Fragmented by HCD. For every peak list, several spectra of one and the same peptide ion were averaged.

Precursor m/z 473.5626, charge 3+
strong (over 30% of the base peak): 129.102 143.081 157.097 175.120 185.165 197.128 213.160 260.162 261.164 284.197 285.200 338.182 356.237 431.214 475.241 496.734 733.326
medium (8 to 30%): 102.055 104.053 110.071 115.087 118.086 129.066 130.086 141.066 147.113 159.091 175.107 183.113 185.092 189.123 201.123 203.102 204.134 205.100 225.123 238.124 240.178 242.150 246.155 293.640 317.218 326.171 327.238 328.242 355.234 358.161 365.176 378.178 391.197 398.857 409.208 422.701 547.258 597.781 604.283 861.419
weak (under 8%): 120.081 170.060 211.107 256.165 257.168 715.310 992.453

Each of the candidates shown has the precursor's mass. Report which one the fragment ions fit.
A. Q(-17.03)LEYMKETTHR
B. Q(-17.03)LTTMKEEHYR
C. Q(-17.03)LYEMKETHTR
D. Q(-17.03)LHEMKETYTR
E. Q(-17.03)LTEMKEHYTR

Selected: B, Q(-17.03)LTTMKEEHYR.

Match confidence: confident
Identified fragments:
102.055	imm. E
104.053	imm. M
110.071	imm. H
175.120	y_1
197.128	a_2
225.123	b_2
238.124	y_3(2+)
293.640	y_4-H2O(2+)
326.171	b_3
338.182	y_2
358.161	y_5-H2O(2+)
365.176	y_8(3+)
398.857	y_9(3+)
409.208	b_4-H2O
422.701	y_6-NH3(2+)
431.214	y_6(2+)
475.241	y_3
496.734	y_7(2+)
547.258	y_8(2+)
597.781	y_9(2+)
604.283	y_4
715.310	y_5-H2O
733.326	y_5
861.419	y_6
992.453	y_7